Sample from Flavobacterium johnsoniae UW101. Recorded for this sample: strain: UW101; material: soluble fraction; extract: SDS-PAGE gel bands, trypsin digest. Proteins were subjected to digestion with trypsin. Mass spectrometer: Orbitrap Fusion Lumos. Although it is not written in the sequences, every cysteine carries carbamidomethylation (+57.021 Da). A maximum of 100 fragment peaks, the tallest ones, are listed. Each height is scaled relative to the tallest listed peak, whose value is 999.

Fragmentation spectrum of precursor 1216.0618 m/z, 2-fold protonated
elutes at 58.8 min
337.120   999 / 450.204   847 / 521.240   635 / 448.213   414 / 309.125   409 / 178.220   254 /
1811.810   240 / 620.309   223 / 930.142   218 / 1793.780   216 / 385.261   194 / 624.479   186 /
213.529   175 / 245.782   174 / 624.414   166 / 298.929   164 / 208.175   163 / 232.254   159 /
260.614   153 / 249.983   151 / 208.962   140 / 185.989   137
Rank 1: (+42.01)-M(+15.99)FLAVFATSLQEETLEDGSER
Chance of being right: 0.40
Could also be: none close
Observed mass: 2430.109 Da
Peaks accounted for:
a2: 309.125
b2: 337.120
y4: 448.213
b3: 450.204
b4: 521.240
b5: 620.309
y16: 1811.810